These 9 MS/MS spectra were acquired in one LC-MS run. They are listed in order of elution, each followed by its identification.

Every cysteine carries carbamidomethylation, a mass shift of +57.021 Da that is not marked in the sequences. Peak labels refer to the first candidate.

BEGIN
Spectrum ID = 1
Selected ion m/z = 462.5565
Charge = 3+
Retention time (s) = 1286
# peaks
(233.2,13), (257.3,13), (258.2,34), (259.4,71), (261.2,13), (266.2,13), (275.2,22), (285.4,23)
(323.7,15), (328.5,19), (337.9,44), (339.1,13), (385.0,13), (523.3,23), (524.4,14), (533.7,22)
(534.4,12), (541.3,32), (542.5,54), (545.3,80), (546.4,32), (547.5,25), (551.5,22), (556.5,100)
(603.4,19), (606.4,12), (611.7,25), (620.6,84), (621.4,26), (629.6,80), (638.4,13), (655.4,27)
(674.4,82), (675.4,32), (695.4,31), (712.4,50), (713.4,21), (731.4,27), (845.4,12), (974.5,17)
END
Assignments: 275.2 y2 +QK, 541.3 y4 +EH, 655.4 y5 +N, 712.4 y6 +G, 551.5 y9++ +PYE, 629.6 y10++ +R, 285.4 b3 +GAR, 545.3 b5 +PY, 674.4 b6 +E, 337.9 b6++, 731.4 b7 +G, 845.4 b8 +N, 974.5 b9 +E, 556.5 b10++ +H, 620.6 b11++ +Q, 258.2 y2-NH3, 523.3 y4-H2O, 638.4 y5-NH3, 257.3 a3, 546.4 b5 iso1, 675.4 b6 iso1
Top hit: GARPYEGNEHQK
Confidence: very high, 99%
Error: -0.5 ppm; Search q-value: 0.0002; Residues the ladder does not order: G1-A2, P4-Y5

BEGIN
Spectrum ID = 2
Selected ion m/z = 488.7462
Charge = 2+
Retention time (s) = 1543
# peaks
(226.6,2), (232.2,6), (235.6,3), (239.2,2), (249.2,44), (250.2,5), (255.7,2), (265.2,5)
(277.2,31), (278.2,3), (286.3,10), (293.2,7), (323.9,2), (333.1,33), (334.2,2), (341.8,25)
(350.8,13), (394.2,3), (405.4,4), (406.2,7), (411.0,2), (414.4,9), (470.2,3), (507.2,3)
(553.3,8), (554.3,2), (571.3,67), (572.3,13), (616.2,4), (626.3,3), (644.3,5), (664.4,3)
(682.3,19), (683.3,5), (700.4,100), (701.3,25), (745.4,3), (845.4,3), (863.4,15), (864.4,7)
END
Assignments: 232.2 y2 +GR, 333.1 y3 +T, 470.2 y4 +H, 571.3 y5 +T, 286.3 y5++, 700.4 y6 +E, 350.8 y6++, 863.4 y7 +Y, 277.2 b2 +IY, 406.2 b3 +E, 507.2 b4 +T, 644.3 b5 +H, 745.4 b6 +T, 553.3 y5-H2O, 682.3 y6-H2O, 341.8 y6-H2O++, 845.4 y7-H2O, 626.3 b5-H2O, 249.2 a2, 572.3 y5 iso1, 701.3 y6 iso1, 864.4 y7 iso1
Top hit: IYETHTGR
Confidence: very high, 99%
Error: +0.5 ppm; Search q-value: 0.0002; Residues the ladder does not order: G7-R8

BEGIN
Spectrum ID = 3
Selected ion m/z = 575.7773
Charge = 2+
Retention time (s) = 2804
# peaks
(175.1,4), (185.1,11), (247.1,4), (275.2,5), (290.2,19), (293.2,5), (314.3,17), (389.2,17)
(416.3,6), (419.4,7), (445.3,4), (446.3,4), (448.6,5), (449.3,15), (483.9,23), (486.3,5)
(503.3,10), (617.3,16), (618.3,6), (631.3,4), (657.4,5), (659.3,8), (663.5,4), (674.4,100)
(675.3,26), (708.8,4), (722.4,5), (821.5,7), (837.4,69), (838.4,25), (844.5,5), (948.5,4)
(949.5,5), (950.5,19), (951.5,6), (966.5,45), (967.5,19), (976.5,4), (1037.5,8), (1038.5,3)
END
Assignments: 175.1 y1 +R, 290.2 y2 +D, 389.2 y3 +V, 503.3 y4 +N, 617.3 y5 +N, 674.4 y6 +G, 837.4 y7 +Y, 419.4 y7++, 966.5 y8 +E, 483.9 y8++, 1037.5 y9 +A, 185.1 b2 +LA, 314.3 b3 +E, 976.5 b9, 486.3 y4-NH3, 657.4 y6-NH3, 949.5 y8-NH3, 631.3 b6-NH3, 844.5 b8-NH3, 449.3 a4, 618.3 y5 iso1, 675.3 y6 iso1, 838.4 y7 iso1, 967.5 y8 iso1, 1038.5 y9 iso1
Top hit: LAEYGNNVDR
Confidence: very high, 99%
Error: -1.2 ppm; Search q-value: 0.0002; Residues the ladder does not order: none

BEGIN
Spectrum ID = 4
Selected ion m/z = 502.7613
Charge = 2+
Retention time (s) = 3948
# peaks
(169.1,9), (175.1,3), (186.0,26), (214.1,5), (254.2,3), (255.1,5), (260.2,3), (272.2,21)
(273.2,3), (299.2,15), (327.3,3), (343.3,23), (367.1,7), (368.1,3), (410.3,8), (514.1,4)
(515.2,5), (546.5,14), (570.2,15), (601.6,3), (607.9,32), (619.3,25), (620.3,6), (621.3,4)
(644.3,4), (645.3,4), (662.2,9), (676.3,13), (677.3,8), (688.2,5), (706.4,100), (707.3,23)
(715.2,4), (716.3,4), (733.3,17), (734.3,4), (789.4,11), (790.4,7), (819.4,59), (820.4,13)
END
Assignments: 175.1 y1 +R, 272.2 y2 +P, 343.3 y3 +A, 619.3 y5 +EF, 706.4 y6 +S, 819.4 y7 +I, 410.3 y7++, 186.0 b2 +GQ, 299.2 b3 +I, 515.2 b5 +SE, 662.2 b6 +F, 733.3 b7 +A, 254.2 y2-H2O, 255.1 y2-NH3, 169.1 b2-NH3, 644.3 b6-H2O, 645.3 b6-NH3, 716.3 b7-NH3, 620.3 y5 iso1, 707.3 y6 iso1, 734.3 b7 iso1, 820.4 y7 iso1
Top hit: GQISEFAPR
Confidence: very high, 99%
Error: -0.6 ppm; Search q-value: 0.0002; Residues the ladder does not order: G1-Q2

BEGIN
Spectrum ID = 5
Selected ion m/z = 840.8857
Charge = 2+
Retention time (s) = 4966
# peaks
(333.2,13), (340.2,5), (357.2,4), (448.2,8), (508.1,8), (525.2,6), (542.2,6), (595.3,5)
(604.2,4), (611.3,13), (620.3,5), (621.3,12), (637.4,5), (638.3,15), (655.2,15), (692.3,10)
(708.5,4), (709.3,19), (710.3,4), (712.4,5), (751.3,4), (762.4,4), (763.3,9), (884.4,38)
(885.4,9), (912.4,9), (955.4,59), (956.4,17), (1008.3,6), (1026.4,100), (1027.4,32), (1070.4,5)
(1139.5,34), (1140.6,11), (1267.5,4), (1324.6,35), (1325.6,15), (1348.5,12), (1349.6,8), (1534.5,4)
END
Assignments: 333.2 y2 +WK, 448.2 y3 +D, 611.3 y4 +Y, 712.4 y5 +T, 884.4 y7 +DG, 955.4 y8 +A, 1026.4 y9 +A, 1139.5 y10 +I, 1267.5 y11 +Q, 1324.6 y12 +G, 357.2 b3 +NNQ, 542.2 b5 +GQ, 655.2 b6 +I, 912.4 b9 +AAD, 1070.4 b11 +GT, 1348.5 b13 +YD, 1534.5 b14 +W, 751.3 y6-H2O, 1008.3 y9-H2O, 340.2 b3-NH3, 525.2 b5-NH3, 637.4 b6-H2O, 638.3 b6-NH3, 709.3 b7-NH3, 710.3 b7-NH3 iso1, 885.4 y7 iso1, 956.4 y8 iso1, 1027.4 y9 iso1, 1140.6 y10 iso1, 1325.6 y12 iso1, 1349.6 b13 iso1
Top hit: NNQGQIAADGTYDWK
Confidence: very high, 99%
Error: +1.7 ppm; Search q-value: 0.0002; Residues the ladder does not order: N1-Q3

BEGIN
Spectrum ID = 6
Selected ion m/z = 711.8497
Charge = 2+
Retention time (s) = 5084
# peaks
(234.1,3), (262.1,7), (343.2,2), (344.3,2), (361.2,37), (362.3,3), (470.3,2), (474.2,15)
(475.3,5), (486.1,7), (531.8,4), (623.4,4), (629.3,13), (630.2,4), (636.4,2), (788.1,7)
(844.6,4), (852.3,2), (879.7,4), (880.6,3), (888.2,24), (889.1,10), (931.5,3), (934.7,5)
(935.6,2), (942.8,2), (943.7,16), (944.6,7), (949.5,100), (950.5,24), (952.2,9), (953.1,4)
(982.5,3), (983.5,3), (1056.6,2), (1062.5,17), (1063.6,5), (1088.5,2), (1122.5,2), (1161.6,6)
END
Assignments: 636.4 y6, 852.3 y8 +SE, 949.5 y9 +P, 1062.5 y10 +I, 531.8 y10++, 1161.6 y11 +V, 262.1 b2 +NF, 361.2 b3 +V, 474.2 b4 +I, 1122.5 b10, 931.5 y9-H2O, 343.2 b3-H2O, 234.1 a2, 362.3 b3 iso1, 950.5 y9 iso1, 1063.6 y10 iso1
Top hit: NFVIPSESM[Oxidation]TPGK
Confidence: very high, 99%
Error: -0.9 ppm; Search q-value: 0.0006; Residues the ladder does not order: N1-F2, S6-E7, S8-T10, P11-K13

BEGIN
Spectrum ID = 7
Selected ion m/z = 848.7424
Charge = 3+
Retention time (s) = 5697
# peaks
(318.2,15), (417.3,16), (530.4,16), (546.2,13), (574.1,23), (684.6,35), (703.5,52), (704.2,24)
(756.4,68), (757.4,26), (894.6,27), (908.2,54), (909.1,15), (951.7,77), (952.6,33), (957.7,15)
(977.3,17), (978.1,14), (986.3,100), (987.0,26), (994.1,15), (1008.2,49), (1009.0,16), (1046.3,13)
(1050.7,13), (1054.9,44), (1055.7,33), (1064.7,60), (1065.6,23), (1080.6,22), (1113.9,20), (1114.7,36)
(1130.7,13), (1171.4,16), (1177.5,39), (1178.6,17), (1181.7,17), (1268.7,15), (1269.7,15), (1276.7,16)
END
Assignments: 318.2 y3 +NGK, 417.3 y4 +V, 530.4 y5 +I, 894.6 y8 +HNL, 1080.6 y10 +EG, 1181.7 y11 +T, 1268.7 y12 +S, 684.6 y13++ +V, 908.2 y17++, 957.7 y18++ +V, 986.3 y19++ +G, 1054.9 y20++ +H, 703.5 y20+++, 756.4 y22+++ +SA, 574.1 b5, 1177.5 b11, 1276.7 b12 +V, 1008.2 b19++, 1064.7 b20++ +I, 1113.9 b21++ +V, 1171.4 b22++ +N, 951.7 y9 or b18++, 1178.6 b11 iso1, 1269.7 y12 iso1
Top hit: YDSAHGVFNADVSTEGHNLIVNGK
Confidence: very high, 99%
Error: +0.5 ppm; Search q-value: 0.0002; Residues the ladder does not order: Y1-D2, S3-A4, F8-D11, E15-G16, H17-L19, G23-K24

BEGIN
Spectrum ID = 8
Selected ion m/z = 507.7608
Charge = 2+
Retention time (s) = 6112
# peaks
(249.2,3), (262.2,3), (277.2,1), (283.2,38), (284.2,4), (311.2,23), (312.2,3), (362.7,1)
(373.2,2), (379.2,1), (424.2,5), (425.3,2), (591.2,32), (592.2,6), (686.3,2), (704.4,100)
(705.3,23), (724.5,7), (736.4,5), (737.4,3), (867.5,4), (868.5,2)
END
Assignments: 262.2 y2 +DK, 591.2 y5 +SLE, 704.4 y6 +L, 867.5 y7 +Y, 311.2 b2 +FY, 424.2 b3 +L, 373.2 y3-H2O, 686.3 y6-H2O, 736.4 b6-NH3, 283.2 a2, 425.3 b3 iso1, 592.2 y5 iso1, 705.3 y6 iso1, 737.4 b6-NH3 iso1
Top hit: FYLSLEDK
Confidence: very high, 99%
Error: +0.1 ppm; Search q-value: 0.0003; Residues the ladder does not order: S4-E6, D7-K8

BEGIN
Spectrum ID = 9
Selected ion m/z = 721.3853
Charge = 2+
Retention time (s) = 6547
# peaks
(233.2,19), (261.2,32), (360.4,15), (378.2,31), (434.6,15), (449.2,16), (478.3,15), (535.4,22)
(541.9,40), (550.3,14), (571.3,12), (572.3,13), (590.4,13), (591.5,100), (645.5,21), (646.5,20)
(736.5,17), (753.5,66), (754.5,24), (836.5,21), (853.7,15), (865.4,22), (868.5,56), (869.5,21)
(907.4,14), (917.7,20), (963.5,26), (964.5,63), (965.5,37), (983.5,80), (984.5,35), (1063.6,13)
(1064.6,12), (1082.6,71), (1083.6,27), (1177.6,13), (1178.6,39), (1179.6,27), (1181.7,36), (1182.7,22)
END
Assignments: 535.4 y4, 753.5 y6 +FA, 868.5 y7 +D, 983.5 y8 +D, 1082.6 y9 +V, 541.9 y9++, 1181.7 y10 +V, 591.5 y10++, 261.2 b2 +FL, 360.4 b3 +V, 836.5 b7, 907.4 b8 +A, 736.5 y6-NH3, 233.2 a2, 754.5 y6 iso1, 869.5 y7 iso1, 984.5 y8 iso1, 1083.6 y9 iso1, 1182.7 y10 iso1
Top hit: FLVVDDFATMRK
Confidence: high, 90%
Error: +8.7 ppm; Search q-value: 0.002; Residues the ladder does not order: F1-L2, T9-K12

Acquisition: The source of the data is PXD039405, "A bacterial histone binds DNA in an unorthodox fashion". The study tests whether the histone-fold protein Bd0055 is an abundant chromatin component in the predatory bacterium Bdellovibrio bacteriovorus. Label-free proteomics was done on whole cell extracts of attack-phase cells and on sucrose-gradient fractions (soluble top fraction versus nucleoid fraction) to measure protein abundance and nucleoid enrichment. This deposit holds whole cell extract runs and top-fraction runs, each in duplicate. The protein sample was treated with trypsin for digestion. Tandem mass spectra were obtained by CID. Low-resolution MS/MS; allow 0.5 m/z on fragment masses.